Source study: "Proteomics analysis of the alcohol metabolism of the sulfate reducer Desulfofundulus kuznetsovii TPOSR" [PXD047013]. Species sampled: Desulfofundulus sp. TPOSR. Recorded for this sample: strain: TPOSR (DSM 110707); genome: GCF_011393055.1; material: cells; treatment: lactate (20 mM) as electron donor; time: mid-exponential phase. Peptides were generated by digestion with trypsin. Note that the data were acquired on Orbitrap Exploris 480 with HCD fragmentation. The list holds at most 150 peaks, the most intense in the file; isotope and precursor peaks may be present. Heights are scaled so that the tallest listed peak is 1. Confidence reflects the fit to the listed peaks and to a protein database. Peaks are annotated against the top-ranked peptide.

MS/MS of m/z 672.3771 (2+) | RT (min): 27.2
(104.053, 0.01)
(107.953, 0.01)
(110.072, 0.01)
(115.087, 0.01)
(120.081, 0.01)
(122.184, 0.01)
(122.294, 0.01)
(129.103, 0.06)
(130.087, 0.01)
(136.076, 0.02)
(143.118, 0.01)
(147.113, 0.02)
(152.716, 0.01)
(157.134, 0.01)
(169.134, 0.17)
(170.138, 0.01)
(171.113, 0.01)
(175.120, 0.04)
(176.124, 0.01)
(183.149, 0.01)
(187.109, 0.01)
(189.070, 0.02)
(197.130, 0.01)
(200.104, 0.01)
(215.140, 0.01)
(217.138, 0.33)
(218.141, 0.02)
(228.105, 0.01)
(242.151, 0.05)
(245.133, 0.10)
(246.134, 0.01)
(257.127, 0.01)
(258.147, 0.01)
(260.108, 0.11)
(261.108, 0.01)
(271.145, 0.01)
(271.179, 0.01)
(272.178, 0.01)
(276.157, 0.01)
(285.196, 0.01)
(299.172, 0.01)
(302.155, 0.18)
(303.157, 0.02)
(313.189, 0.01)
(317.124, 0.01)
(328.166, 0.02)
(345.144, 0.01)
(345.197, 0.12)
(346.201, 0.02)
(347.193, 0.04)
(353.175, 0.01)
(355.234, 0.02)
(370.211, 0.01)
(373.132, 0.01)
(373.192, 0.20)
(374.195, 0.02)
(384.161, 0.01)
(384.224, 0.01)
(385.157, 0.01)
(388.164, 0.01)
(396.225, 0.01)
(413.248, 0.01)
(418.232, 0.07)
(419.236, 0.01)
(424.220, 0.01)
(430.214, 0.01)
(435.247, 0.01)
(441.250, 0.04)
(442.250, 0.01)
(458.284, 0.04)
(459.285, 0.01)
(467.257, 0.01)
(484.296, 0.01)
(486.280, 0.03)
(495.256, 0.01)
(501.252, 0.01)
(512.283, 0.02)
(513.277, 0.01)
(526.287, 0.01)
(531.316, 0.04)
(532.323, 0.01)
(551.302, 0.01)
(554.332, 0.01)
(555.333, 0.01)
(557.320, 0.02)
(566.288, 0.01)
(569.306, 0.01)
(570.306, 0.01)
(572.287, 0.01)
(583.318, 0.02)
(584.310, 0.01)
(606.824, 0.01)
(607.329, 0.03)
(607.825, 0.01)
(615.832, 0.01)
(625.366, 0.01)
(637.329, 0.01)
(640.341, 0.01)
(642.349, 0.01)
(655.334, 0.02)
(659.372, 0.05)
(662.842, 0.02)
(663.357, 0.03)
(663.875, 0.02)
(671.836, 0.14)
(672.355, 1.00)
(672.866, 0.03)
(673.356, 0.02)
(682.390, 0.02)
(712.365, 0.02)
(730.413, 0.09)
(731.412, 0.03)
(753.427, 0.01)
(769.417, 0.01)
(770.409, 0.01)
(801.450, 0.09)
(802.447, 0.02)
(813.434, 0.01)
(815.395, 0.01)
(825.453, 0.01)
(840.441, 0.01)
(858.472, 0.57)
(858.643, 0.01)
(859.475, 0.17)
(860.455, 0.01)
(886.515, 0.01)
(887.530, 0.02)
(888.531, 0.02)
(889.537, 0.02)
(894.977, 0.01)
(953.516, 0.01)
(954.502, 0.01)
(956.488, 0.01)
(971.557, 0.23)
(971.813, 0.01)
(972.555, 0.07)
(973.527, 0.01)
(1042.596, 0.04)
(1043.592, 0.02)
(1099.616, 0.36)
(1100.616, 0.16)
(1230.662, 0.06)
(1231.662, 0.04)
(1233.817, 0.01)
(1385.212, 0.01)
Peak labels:
104.053 M immonium
129.103 y1-H2O
130.087 y1-NH3
143.118 int. IG-CO
147.113 y1
171.113 int. IG
189.070 int. MG
200.104 int. AQ
217.138 a2
218.141 a2 iso1
242.151 int. QL
245.133 b2
246.134 b2 iso1
258.147 y2-H2O
260.108 int. MGA
261.108 int. MGA iso1
276.157 y2
299.172 int. GAIG
302.155 b3
303.157 b3 iso1
313.189 int. AQL
328.166 int. GAAQ
345.197 a4
346.201 a4 iso1
347.193 y3
373.192 b4
374.195 b4 iso1
384.224 int. AAQL
418.232 y4
419.236 y4 iso1
458.284 a5
459.285 a5 iso1
486.280 b5
531.316 y5
532.323 y5 iso1
606.824 y13-H2O++
615.832 y13++
642.349 y6-NH3
659.372 y6
730.413 y7
731.412 y7 iso1
801.450 y8
802.447 y8 iso1
813.434 b9
858.472 y9
859.475 y9 iso1
971.557 y10
972.555 y10 iso1
1042.596 y11
1043.592 y11 iso1
1099.616 y12
1100.616 y12 iso1
1230.662 y13
1231.662 y13 iso1
Shortlist:
#1 IMGAIGAAQLAAEK - 99%
Elemental formula: C58H102N16O18S | Calculated monoisotopic mass: 1342.7279 Da | Intensity explained: 61% | Cleavages seen: 13 of 13 | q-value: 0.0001 | From protein: CoA-substrate-specific enzyme activase, putative (SAMN02745219_03170, A0A1M6LK93) | Position in protein: 246-259 | Measured neutral mass: 1342.740 Da